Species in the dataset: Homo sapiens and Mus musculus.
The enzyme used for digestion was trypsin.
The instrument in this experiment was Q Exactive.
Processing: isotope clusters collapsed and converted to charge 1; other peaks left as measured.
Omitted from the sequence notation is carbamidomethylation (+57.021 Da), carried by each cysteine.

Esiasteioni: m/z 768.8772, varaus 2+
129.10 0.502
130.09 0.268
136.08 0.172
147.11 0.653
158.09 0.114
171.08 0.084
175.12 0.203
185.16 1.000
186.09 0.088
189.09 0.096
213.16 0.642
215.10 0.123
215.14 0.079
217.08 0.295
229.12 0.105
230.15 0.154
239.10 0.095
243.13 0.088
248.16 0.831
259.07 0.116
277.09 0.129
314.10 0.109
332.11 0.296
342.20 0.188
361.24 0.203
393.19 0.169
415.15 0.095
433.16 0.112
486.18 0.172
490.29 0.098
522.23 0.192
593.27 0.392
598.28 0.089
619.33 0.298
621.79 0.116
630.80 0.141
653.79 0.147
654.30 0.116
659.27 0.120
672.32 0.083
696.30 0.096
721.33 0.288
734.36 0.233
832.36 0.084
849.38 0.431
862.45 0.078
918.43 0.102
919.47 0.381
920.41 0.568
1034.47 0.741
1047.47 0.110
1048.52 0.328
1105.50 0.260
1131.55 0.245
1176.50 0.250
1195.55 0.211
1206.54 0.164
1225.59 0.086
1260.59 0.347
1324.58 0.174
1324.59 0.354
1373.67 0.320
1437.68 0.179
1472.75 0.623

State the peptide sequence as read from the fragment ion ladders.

Since the precursor at m/z 768.8772 has charge 2+, its neutral mass is 1535.740 Da.

The y series is read from the C-terminus and starts from water plus a proton (19.018):
y1 147.11: +128.09 = K
y2 248.16: +101.05 = T
y3 361.24: +113.08 = L/I
y4 490.29: +129.05 = E
y5 619.33: +129.04 = E
y6 734.36: +115.03 = D
y7 862.45: +128.09 = K
y8 919.47: +57.02 = G
y9 1048.52: +129.05 = E
y10 1195.55: +147.03 = M(+15.99)
y11 1324.59: +129.04 = E
y12 1437.68: +113.09 = L/I
Taking the last y ion from MH+ leaves 99.07 = V

The b series goes from the N-terminus, and its starting value is a proton (1.007):
b2 213.16: +212.15 = perhaps L/I + V (order unknown)
b3 342.20: +129.04 = E
b 918.43: +576.23 = a gap (residues unknown)
b 1047.47: +129.04 = E
b 1176.50: +129.03 = E
Interval from the last b ion to the full peptide (MH+ less H2O): 342.24 = a gap (residues unknown)

The assignment is VLEM(ox)EGKDEEITK, and calculation gives its mass as 1535.739 Da. Caveat: nothing in these steps tells L from I.

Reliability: secure, 99%
Annotated peaks: y1-H2O = 129.10, y1-NH3 = 130.09, y1 = 147.11, a2 = 185.16, b2 = 213.16, internal-IT = 215.14, y2-H2O = 230.15, internal-LE = 243.13, y2 = 248.16, internal-EM(ox)-H2O = 259.07, internal-EM(ox) = 277.09, b3 = 342.20, y3 = 361.24, y4 = 490.29, y10^2 = 598.28, y5 = 619.33, y11-H2O^2 = 653.79, y6 = 734.36, y7 = 862.45, b8 = 918.43, y8 = 919.47, b9 = 1047.47, y9 = 1048.52, y10-CH4SO = 1131.55, b10 = 1176.50, y10 = 1195.55, b11-CH4SO = 1225.59, y11-CH4SO = 1260.59, y11 = 1324.59, y12-CH4SO = 1373.67, y12 = 1437.68